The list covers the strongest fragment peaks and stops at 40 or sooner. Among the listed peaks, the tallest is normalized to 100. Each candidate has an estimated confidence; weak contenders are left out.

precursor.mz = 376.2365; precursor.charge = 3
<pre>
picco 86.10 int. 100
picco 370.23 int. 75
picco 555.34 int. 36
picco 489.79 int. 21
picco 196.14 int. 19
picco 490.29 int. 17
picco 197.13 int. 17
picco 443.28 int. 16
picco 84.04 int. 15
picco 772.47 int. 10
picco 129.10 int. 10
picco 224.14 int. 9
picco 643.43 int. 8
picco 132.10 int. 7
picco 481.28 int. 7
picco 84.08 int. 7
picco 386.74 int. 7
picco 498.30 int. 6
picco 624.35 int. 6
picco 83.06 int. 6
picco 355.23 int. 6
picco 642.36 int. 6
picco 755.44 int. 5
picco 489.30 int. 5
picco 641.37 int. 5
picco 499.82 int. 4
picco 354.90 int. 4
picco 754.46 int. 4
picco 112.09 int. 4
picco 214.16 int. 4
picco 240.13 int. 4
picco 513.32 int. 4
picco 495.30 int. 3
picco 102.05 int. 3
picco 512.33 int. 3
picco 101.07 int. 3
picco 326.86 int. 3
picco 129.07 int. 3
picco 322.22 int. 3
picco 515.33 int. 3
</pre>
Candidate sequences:
1. QLIEKRLNL | firm, 99%
Modified residues: none
Elemental formula: C50H91N15O14
Share of listed intensity explained: 68%
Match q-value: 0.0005
Assignments: 84.04 imm(E-H2O) | 84.08 imm(K-NH3) | 86.10 imm(L/I) | 101.07 a1 | 102.05 imm(E) | 112.09 imm(R-NH3) | 132.10 y1 | 214.16 a2 | 224.14 b2-H2O | 322.22 y5 2+ | 370.23 parent-H2O 3+ | 386.74 y6 2+ | 443.28 y7 2+ | 489.30 b8-H2O 2+ | 489.79 b8-NH3 2+ | 498.30 b8 2+ | 499.82 y8 2+ | 512.33 int. KRLN | 515.33 y4 | 643.43 y5 | 754.46 y6-H2O | 755.44 y6-NH3 | 772.47 y6

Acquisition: This sample is of Homo sapiens origin. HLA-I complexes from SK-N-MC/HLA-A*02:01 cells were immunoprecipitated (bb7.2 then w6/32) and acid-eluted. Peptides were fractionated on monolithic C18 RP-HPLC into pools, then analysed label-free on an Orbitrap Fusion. Conditions of this sample: run type: fraction series; strain: SK-N-MC expressing HLA-A*02:01; material: cells; health: Ewing sarcoma; treatment: interferon gamma; dose: 100 IU/mL; time: 24 h; extract: HLA class I peptides (bb7.2 immunoprecipitation); fraction: 10. No protease digestion was performed before the peptides were measured. Spectra were recorded on Orbitrap Fusion using HCD fragmentation.